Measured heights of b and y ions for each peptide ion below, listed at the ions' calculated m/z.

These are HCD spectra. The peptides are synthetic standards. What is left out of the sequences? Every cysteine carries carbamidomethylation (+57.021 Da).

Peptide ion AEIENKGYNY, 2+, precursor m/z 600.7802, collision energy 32
182.081 | 32 <y1>
201.087 | 100 <b2>
296.124 | 11 <y2>
314.171 | 9 <b3>
443.214 | 5 <b4>
557.257 | 6 <b5>
644.304 | 20 <y5>
685.352 | 3 <b6>
742.373 | 10 <b7>
758.347 | 36 <y6>
887.389 | 42 <y7>
905.436 | 7 <b8>
1000.473 | 28 <y8>
1019.479 | 5 <b9>

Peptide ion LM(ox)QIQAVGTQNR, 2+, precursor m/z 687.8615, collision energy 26
175.119 | 5 <y1>
261.127 | 31 <b2>
289.162 | 8 <y2>
389.185 | 49 <b3>
417.220 | 5 <y3>
502.269 | 32 <b4>
518.268 | 9 <y4>
557.802 | 17 <y10^2+>
575.290 | 100 <y5>
630.328 | 16 <b5>
631.320 | 19 <y11^2+>
674.358 | 41 <y6>
701.365 | 11 <b6>
745.395 | 47 <y7>
800.433 | 27 <b7>
873.454 | 98 <y8>
986.538 | 36 <y9>
1114.596 | 70 <y10>

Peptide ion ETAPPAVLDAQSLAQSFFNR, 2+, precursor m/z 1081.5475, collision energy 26
175.119 | 1 <y1>
289.162 | 2 <y2>
436.230 | 3 <y3>
567.277 | 2 <b6>
583.299 | 2 <y4>
666.346 | 8 <b7>
670.331 | 5 <y5>
779.430 | 4 <b8>
798.389 | 4 <y6>
869.426 | 6 <y7>
882.457 | 1 <y16^2+>
930.984 | 100 <y17^2+>
965.494 | 1 <b10>
966.502 | 10 <y18^2+>
982.510 | 3 <y8>
1069.542 | 5 <y9>
1197.601 | 3 <y10>
1268.638 | 3 <y11>
1383.665 | 5 <y12>
1496.749 | 7 <y13>
1595.818 | 2 <y14>
1763.907 | 1 <y16>

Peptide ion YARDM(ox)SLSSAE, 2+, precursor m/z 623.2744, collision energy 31
148.060 | 100 <y1>
219.098 | 93 <y2>
306.130 | 13 <y3>
393.162 | 15 <y4>
427.197 | 33 <b7^2+>
470.713 | 12 <b8^2+>
506.246 | 10 <y5>
740.313 | 31 <y7>
853.387 | 72 <b7>
940.419 | 54 <b8>
1027.451 | 59 <b9>
1098.488 | 32 <b10>

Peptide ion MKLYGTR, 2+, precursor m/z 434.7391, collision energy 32
175.119 | 8 <y1>
260.143 | 9 <b2>
276.167 | 3 <y2>
333.188 | 11 <y3>
369.219 | 14 <y6^2+>
373.227 | 9 <b3>
496.251 | 45 <y4>
609.336 | 100 <y5>
737.430 | 19 <y6>

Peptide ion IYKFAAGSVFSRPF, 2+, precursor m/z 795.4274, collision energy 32
263.139 | 14 <y2>
277.155 | 16 <b2>
405.250 | 11 <b3>
419.240 | 5 <y3>
506.272 | 9 <y4>
552.318 | 40 <b4>
623.355 | 13 <b5>
653.341 | 17 <y5>
657.354 | 63 <y12^2+>
664.362 | 2 <b12^2+>
694.392 | 9 <b6>
738.885 | 9 <y13^2+>
751.414 | 3 <b7>
752.409 | 12 <y6>
839.441 | 16 <y7>
896.462 | 68 <y8>
937.514 | 2 <b9>
967.500 | 72 <y9>
1038.537 | 97 <y10>
1185.605 | 100 <y11>
1313.700 | 17 <y12>
1327.716 | 2 <b12>
1476.763 | 2 <y13>

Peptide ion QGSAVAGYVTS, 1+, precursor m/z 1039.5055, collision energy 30
207.098 | 13 <y2>
273.119 | 34 <b3>
344.156 | 100 <b4>
443.225 | 90 <b5>
514.262 | 44 <b6>
571.283 | 43 <b7>
597.288 | 13 <y6>
734.347 | 91 <b8>
833.415 | 29 <b9>

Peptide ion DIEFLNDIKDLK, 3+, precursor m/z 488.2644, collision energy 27
147.113 | 19 <y1>
229.118 | 42 <b2>
260.197 | 72 <y2>
308.705 | 5 <y5^2+>
358.161 | 9 <b3>
375.224 | 9 <y3>
423.240 | 12 <y7^2+>
479.782 | 26 <y8^2+>
503.319 | 9 <y4>
505.229 | 2 <b4>
553.316 | 49 <y9^2+>
616.403 | 9 <y5>
617.838 | 100 <y10^2+>
731.430 | 9 <y6>
845.473 | 33 <y7>
958.557 | 19 <y8>
1088.562 | 5 <b9>